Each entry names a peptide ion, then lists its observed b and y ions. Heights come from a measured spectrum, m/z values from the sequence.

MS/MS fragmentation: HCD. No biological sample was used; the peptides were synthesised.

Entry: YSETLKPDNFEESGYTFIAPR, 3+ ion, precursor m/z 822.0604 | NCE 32
175.1190 150 y(1)
251.1026 220 b(2)
272.1717 400 y(2)
343.2088 609 y(3)
352.7081 20 y(6)^2
380.1452 50 b(3)
456.2929 480 y(4)
481.1929 120 b(4)
524.7509 30 b(9)^2
594.2770 110 b(5)
598.2852 30 b(10)^2
603.3613 659 y(5)
662.8064 40 b(11)^2
704.4090 999 y(6)
722.3719 60 b(6)
799.3545 20 b(14)^2
867.4723 400 y(7)
871.9047 40 y(15)^2
924.4938 729 y(8)
934.4517 60 b(8)
935.9521 130 y(16)^2
1011.5258 809 y(9)
1043.0181 20 y(18)^2
1048.4945 240 b(9)
1107.5393 40 y(19)^2
1140.5684 519 y(10)
1195.5630 100 b(10)
1269.6110 170 y(11)
1324.6056 90 b(11)
1416.6794 30 y(12)
1453.6482 30 b(12)
1597.7017 40 b(14)
1742.8020 120 y(15)

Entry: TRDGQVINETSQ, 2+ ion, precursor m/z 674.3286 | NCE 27
147.0764 619 y(1)
234.1084 829 y(2)
258.1561 50 b(2)
335.1561 250 y(3)
373.1830 30 b(3)
385.7114 20 b(7)^2
430.2045 20 b(4)
442.7329 50 b(8)^2
464.1987 60 y(4)
507.2542 200 b(9)^2
557.7780 110 b(10)^2
558.2631 200 b(5)
578.2416 210 y(5)
601.2940 40 b(11)^2
657.3315 500 b(6)
691.3257 100 y(6)
770.4155 999 b(7)
790.3941 30 y(7)
884.4584 340 b(8)
1013.5010 609 b(9)
1090.5011 30 y(10)
1114.5487 729 b(10)
1201.5808 460 b(11)

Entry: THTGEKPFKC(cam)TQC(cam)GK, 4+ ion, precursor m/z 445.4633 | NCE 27
147.1128 130 y(1)
204.1343 60 y(2)
239.1139 549 b(2)
327.6639 40 b(6)^2
340.1616 90 b(3)
364.1649 180 y(3)
375.8442 619 y(9)^3
377.1545 60 y(6)^2
396.1940 20 b(10)^3
397.1830 60 b(4)
418.5425 50 y(10)^3
441.2020 849 y(7)^2
480.5638 70 y(12)^3
492.2235 30 y(4)
514.2464 679 y(13)^3
514.7363 160 y(8)^2
526.2256 300 b(5)
544.9135 110 b(14)^3
559.9327 120 y(14)^3
563.2626 999 y(9)^2
593.2712 100 y(5)
627.3101 30 y(10)^2
654.3206 80 b(6)
720.3421 50 y(12)^2
753.3018 110 y(6)
881.3968 60 y(7)
1028.4652 30 y(8)

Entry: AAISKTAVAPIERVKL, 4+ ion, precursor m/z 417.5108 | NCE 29
132.1019 70 y(1)
143.0815 310 b(2)
256.1656 20 b(3)
258.1868 10 y(4)^2
260.1969 40 y(2)
285.5201 40 y(7)^3
322.7081 30 y(5)^2
343.1976 80 b(4)
371.7265 30 b(8)^2
379.2502 20 y(6)^2
427.7766 999 y(7)^2
442.2819 90 y(12)^3
463.2951 300 y(8)^2
471.2926 250 b(5)
508.9872 230 y(14)^3
512.8293 70 y(9)^2
515.3664 40 y(4)
532.6663 100 y(15)^3
548.3478 70 y(10)^2
572.3402 80 b(6)
598.8717 160 y(11)^2
643.3774 50 b(7)
644.4090 210 y(5)
662.9192 60 y(12)^2
706.4352 150 y(13)^2
742.4457 70 b(8)
757.4930 150 y(6)
854.5458 400 y(7)
925.5829 100 y(8)
1024.6514 20 y(9)
1196.7361 10 y(11)

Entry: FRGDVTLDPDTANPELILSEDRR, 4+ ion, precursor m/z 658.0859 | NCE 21
166.1137 10 y(2)^2
338.6743 30 b(6)^2
395.2163 40 b(7)^2
452.7298 220 b(8)^2
476.2252 10 b(4)
575.2936 80 b(5)
575.9637 999 y(15)^3
609.2935 30 b(11)^2
614.3060 200 y(16)^3
671.3597 60 y(11)^2
676.3413 180 b(6)
706.8782 70 y(12)^2
757.4021 100 y(13)^2
789.4254 120 b(7)
814.9156 90 y(14)^2
863.4420 719 y(15)^2
904.4523 370 b(8)
920.9554 160 y(16)^2
977.4974 20 y(17)^2

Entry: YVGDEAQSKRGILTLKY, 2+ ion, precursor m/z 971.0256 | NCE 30
263.1390 110 b(2)
310.1761 260 y(2)
423.2602 60 y(3)
435.1874 50 b(4)
524.3079 90 y(4)
637.3920 40 y(5)
753.9355 170 y(13)^2
759.8992 80 b(14)^2
816.4412 220 b(15)^2
839.9598 210 y(15)^2
880.4887 999 b(16)^2
889.4940 230 y(16)^2
1178.7256 60 y(10)
1304.6593 90 b(12)
1306.7842 70 y(11)
1377.8213 60 y(12)
1417.7434 110 b(13)
1518.7911 40 b(14)
1631.8751 100 b(15)

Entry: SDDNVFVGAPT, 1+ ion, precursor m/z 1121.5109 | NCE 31
203.0663 80 b(2)
217.1183 999 y(2)
288.1554 80 y(3)
318.0932 160 b(3)
432.1361 719 b(4)
444.2453 100 y(5)
531.2045 989 b(5)
591.3137 50 y(6)
678.2729 430 b(6)
777.3414 150 b(7)
834.3629 100 b(8)
905.4000 240 b(9)

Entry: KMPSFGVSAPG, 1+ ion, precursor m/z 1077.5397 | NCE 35
173.0921 666 y(2)
244.1292 222 y(3)
260.1427 166 b(2)
357.1955 111 b(3)
444.2275 389 b(4)
591.2960 444 b(5)
634.3195 55 y(7)
648.3174 194 b(6)
747.3858 555 b(7)
818.4043 500 y(9)
834.4178 389 b(8)
905.4550 999 b(9)
949.4448 55 y(10)
1002.5077 55 b(10)

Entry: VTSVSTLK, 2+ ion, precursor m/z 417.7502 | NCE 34
147.1128 290 y(1)
201.1234 549 b(2)
260.1969 310 y(2)
288.1554 60 b(3)
361.2445 230 y(3)
448.2766 539 y(4)
547.3450 210 y(5)
634.3770 999 y(6)
735.4247 709 y(7)

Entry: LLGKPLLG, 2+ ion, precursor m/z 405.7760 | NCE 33
189.1234 150 y(2)
227.1754 170 b(2)
302.2074 40 y(3)
311.7180 10 b(6)^2
368.2600 80 b(7)^2
399.2602 999 y(4)
412.2918 50 b(4)
509.3446 370 b(5)
527.3552 50 y(5)
584.3766 539 y(6)
622.4286 310 b(6)
697.4607 230 y(7)

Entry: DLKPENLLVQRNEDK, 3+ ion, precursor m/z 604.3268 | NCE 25
147.1128 25 y(1)
262.1397 50 y(2)
727.8835 999 y(12)^2
775.4203 75 b(13)^2
791.9310 100 y(13)^2
810.4356 25 b(7)
832.9338 50 b(14)^2
888.4534 25 y(7)

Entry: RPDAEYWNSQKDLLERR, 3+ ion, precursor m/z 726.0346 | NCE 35
166.1137 210 y(2)^2
175.1190 799 y(1)
254.1611 270 b(2)
287.1770 40 y(4)^2
331.2201 260 y(2)
343.7190 999 y(5)^2
369.1881 539 b(3)
401.2325 70 y(6)^2
440.2252 60 b(4)
459.7089 40 b(7)^2
460.2627 50 y(3)
465.2800 100 y(7)^2
516.7303 30 b(8)^2
529.3093 40 y(8)^2
560.2463 50 b(9)^2
569.2678 340 b(5)
572.8253 90 y(9)^2
573.3467 90 y(4)
629.8467 60 y(10)^2
686.4308 190 y(5)
688.3231 30 b(11)^2
722.8864 90 y(11)^2
732.3311 500 b(6)
745.8366 120 b(12)^2
801.4577 110 y(6)
802.3786 20 b(13)^2
804.4181 150 y(12)^2
858.9207 20 b(14)^2
868.9394 30 y(13)^2
904.4579 410 y(14)^2
918.4105 200 b(7)
923.4420 40 b(15)^2
929.5527 60 y(7)
961.9714 140 y(15)^2
1001.4925 110 b(16)^2
1010.4978 350 y(16)^2
1032.4534 150 b(8)
1119.4854 80 b(9)
1144.6433 30 y(9)
1247.5439 80 b(10)
1258.6863 10 y(10)
1375.6389 20 b(11)
1490.6659 120 b(12)
1845.8766 20 b(15)